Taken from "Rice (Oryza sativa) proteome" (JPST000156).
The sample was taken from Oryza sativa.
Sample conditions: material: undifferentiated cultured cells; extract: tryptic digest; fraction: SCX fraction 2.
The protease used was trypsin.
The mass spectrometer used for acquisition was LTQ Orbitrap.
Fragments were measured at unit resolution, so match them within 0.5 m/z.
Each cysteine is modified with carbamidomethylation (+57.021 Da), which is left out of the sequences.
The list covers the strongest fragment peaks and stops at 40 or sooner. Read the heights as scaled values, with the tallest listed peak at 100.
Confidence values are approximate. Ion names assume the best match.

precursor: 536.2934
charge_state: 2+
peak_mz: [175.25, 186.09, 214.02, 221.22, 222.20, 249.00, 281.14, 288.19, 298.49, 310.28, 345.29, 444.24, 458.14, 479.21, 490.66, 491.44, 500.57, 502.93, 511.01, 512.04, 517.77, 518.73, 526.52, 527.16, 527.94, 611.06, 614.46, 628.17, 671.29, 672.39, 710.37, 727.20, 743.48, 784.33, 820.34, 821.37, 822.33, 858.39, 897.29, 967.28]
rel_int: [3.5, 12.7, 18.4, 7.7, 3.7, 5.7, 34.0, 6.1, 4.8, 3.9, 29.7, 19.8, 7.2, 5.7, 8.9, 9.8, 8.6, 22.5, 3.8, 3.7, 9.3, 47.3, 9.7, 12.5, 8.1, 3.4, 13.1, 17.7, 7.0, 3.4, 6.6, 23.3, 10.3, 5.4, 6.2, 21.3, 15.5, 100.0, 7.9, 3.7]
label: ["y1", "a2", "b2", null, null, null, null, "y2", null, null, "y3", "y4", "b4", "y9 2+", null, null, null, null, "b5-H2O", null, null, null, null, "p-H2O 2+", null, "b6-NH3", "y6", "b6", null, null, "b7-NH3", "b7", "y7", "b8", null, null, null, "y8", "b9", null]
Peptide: NVDEAVVGLR - confident, 99%
Modified residues: none; Formula: C45H78N14O16; Theoretical neutral mass: 1070.5720 Da; Explained intensity: 56%; Protein match: Os09g0133200 protein (Os09g0133200, Q6K447); Observed mass: 1070.572 Da